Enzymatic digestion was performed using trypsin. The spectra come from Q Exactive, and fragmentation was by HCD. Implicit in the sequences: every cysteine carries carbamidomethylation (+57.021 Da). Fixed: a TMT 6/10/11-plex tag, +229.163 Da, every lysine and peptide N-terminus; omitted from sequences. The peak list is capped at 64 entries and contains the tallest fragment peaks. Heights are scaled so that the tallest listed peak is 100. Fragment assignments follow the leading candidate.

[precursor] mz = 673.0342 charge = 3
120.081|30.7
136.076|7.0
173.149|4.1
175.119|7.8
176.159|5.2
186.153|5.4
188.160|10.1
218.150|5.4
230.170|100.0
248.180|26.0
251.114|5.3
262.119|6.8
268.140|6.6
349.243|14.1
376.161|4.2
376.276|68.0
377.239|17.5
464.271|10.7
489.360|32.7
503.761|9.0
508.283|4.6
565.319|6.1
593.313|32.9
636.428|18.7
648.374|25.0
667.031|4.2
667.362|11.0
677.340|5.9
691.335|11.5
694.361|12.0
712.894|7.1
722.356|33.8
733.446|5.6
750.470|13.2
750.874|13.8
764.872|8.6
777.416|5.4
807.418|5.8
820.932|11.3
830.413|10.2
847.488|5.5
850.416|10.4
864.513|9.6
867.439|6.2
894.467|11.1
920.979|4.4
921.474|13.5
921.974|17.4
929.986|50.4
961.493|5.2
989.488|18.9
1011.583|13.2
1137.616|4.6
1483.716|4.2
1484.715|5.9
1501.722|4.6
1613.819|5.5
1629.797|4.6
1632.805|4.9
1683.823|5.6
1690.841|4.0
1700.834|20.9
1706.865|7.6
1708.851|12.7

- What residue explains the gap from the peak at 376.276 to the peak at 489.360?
  The spacing comes out at 113.084. That corresponds to leucine or isoleucine (L/I), residue mass 113.084.

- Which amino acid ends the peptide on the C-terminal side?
  K (lysine).

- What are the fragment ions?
  y1 376.28
y2 489.36
y3 636.43
y4 750.47
y5 864.51
y6 1011.58
y8(2+) 648.37
y9(2+) 712.89
y10(2+) 777.42
y11(2+) 820.93
b1 377.24
b2 464.27
b3 593.31
b4 722.36
b5 850.42
b6(2+) 503.76
b9(2+) 691.34
b10(2+) 764.87
y4-17 733.45
y5-17 847.49
b6-17 989.49
a1 349.24
a3 565.32
a4 694.36
precursor-18(3+) 667.03
precursor-17(3+) 667.36
int(FN) 262.12
int(FNN) 376.16
F immonium 120.08
cleaved tag 230.17

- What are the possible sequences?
  FSEEQRFNNFLK (0.99)